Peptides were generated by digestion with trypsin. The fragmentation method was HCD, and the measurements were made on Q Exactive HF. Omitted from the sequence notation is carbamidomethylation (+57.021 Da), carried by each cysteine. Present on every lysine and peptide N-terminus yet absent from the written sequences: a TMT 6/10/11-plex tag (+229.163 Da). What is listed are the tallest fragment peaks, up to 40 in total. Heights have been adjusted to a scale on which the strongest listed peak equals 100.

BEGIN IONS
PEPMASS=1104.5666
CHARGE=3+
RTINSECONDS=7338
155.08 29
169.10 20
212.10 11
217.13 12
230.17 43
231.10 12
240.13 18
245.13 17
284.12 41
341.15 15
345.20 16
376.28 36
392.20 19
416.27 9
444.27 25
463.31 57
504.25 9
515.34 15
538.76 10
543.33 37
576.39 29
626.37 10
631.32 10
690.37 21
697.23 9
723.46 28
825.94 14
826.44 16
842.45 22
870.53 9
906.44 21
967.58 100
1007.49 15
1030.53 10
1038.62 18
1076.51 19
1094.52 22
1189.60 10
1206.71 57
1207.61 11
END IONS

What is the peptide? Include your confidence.
DVVM(+15.99)TDTSITEEQAGPGEPAAPFFISK 0.99

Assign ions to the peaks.
  967.58 y6
  1206.71 y9
  463.31 y2
  230.17 tag ion
  284.12 PGE internal
  543.33 b3
  376.28 y1
  155.08 GP internal
  576.39 y3
  723.46 y4
  444.27 b2
  1094.52 b8
  842.45 b6-CH4SO
  906.44 b6
  690.37 b4
  169.10 PA internal
  1076.51 b8-H2O
  392.20 PFF internal
  1038.62 y7
  240.13 PAA internal
  245.13 PF internal
  345.20 b1
  515.34 a3
  341.15 GPGE internal
  1007.49 b7
  231.10 TE internal
  217.13 PF-CO internal
  212.10 GPG internal
  1207.61 b9
  1189.60 b9-H2O
  631.32 PAAPFF internal
  1030.53 b8-CH4SO
  626.37 b4-CH4SO
  416.27 a2
  870.53 y5

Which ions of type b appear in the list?
b1, b2, b3, b4, b6, b7, b8 and b9.